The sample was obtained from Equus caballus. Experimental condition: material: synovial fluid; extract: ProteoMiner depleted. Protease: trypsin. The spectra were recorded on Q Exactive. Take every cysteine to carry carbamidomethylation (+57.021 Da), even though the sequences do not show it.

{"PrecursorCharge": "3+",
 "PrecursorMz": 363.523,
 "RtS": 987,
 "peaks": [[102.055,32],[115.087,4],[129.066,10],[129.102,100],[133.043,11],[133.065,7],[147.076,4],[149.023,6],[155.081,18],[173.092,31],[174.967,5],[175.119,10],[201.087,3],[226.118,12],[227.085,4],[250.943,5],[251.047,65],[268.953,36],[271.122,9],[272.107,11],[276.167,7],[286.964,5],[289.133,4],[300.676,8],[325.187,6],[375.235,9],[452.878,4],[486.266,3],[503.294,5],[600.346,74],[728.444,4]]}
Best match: AECKPQVTR - 0.99
Mods: only the fixed ones
Monoisotopic mass: 1087.5444 Da
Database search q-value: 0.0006
From protein: Vitronectin (VTN, F6V881)
Residues: 56-64
Species: Equus caballus
Observed mass: 1087.547 Da
Specificity: one end was not made by the enzyme
Order not shown by the fragments: A1-E2
Marked peaks:
102.055 → imm. E
133.043 → imm. C(cam)
173.092 → a2+
175.119 → y1+
201.087 → b2+
276.167 → y2+
300.676 → y5++
325.187 → int PQV
375.235 → y3+
486.266 → y4-NH3+
503.294 → y4+
600.346 → y5+
728.444 → y6+